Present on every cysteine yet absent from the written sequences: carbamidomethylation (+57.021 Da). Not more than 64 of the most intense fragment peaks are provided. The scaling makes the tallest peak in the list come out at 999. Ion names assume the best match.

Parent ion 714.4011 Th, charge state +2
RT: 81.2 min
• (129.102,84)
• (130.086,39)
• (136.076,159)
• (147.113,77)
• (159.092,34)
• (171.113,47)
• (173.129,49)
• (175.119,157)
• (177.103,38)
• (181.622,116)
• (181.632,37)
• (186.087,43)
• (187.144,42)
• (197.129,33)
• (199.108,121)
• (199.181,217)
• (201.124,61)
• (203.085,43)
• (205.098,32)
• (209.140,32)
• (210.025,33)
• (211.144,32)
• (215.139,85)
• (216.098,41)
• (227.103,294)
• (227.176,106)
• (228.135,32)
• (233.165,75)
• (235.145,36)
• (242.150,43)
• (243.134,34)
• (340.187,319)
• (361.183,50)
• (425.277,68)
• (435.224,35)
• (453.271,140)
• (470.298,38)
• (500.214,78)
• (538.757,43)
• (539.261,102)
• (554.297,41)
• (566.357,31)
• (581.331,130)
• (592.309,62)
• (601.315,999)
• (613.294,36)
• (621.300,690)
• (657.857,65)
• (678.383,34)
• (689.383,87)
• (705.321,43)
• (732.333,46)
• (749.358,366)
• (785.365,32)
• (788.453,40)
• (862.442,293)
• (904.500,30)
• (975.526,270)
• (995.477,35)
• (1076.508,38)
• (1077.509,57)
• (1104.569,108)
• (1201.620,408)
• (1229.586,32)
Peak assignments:
* 136.076 = imm(Y)
* 175.119 = y1
* 199.108 = internal PE-CO
* 199.181 = a2
* 211.144 = internal LP
* 215.139 = internal EL-CO
* 227.103 = internal PE
* 227.176 = b2
* 242.150 = internal LQ
* 243.134 = internal EL
* 340.187 = internal LPE
* 361.183 = y3
* 425.277 = a4
* 453.271 = b4
* 566.357 = b5
* 581.331 = internal PELLQ
* 592.309 = y10-H2O++
* 601.315 = y10++
* 621.300 = y5
* 657.857 = y11++
* 678.383 = internal PELLQP
* 732.333 = y6-NH3
* 749.358 = y6
* 862.442 = y7
* 975.526 = y8
* 1104.569 = y9
* 1201.620 = y10
Likeliest peptide: LLPELLQPYGER
Estimated probability: 0.99
Modifications: none | Backbone bonds with an ion: 9 of 11 | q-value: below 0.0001 | Protein match: Bifunctional coenzyme A synthase (Coasy, G3HLX5) | Organism: Cricetulus griseus | Stretches of unproven order: P8-Y9, G10-E11

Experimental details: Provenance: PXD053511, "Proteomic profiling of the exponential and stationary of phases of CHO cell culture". Sample organism: Cricetulus griseus. A non-antibody-producing CHO-K1GS cell line was grown in shake flasks to compare the proteome of exponential and stationary growth phases. Cells were harvested at 96 h (exponential, n = 4 flasks) and at 168 h (stationary, n = 4 flasks) after seeding. Conditions of this sample: strain: CHO-K1GS (non-antibody producing); material: cell pellet; medium: CD FortiCHO with 4 mM L-glutamine; treatment: cycloheximide before harvest; dose: 100 µg/ml for 5 min; time: 96 h (exponential phase). Protease used: trypsin. MS instrument: Orbitrap Eclipse | fragmentation: HCD.